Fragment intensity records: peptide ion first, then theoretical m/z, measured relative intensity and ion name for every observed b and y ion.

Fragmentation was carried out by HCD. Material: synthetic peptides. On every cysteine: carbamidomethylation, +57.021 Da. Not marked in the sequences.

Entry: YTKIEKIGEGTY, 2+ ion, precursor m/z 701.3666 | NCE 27
182.081 38 y1
265.118 29 b2
283.129 18 y2
340.150 5 y3
393.213 19 b3
506.297 33 b4
526.214 11 y5
560.306 14 b10++
569.311 100 y10++
610.830 25 b11++
619.835 48 y11++
635.340 15 b5
639.298 19 y6
763.435 7 b6
767.393 26 y7
876.519 15 b7
896.436 66 y8
1009.520 77 y9
1062.583 10 b9
1119.604 7 b10
1137.615 37 y10
1220.652 6 b11
1238.663 9 y11

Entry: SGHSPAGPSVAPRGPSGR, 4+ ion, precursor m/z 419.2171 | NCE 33
175.119 9 y1
233.606 2 b5++
282.120 7 b3
360.868 21 y11+++
363.704 17 y7++
369.152 17 b4
399.222 37 y8++
416.225 2 y4
448.757 35 y9++
473.247 4 y5
492.273 100 y10++
537.242 5 b6
540.799 26 y11++
569.310 18 y12++
594.263 20 b7
604.828 3 y13++

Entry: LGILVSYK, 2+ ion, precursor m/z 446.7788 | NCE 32
147.113 26 y1
171.113 24 b2
284.197 27 b3
310.176 20 y2
361.726 2 y6++
397.208 53 y3
496.277 52 y4
609.361 73 y5
722.445 24 y6
779.466 100 y7

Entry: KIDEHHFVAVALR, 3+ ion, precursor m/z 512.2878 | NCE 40
175.119 46 y1
242.186 2 b2
288.203 7 y2
357.213 3 b3
359.240 16 y3
380.690 11 b6++
454.225 7 b7++
456.774 20 y8++
458.309 18 y4
486.256 3 b4
503.759 3 b8++
525.304 10 y9++
529.346 70 y5
589.825 4 y10++
623.315 35 b5
624.330 9 b11++
628.414 88 y6
647.339 10 y11++
703.881 9 y12++
760.374 8 b6
775.482 100 y7
912.541 45 y8
1049.600 2 y9

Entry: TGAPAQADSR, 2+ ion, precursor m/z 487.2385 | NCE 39
159.076 100 b2
175.119 25 y1
230.114 17 b3
262.151 100 y2
372.685 21 y7++
448.215 14 y4
576.274 43 y5
647.311 83 y6
744.363 69 y7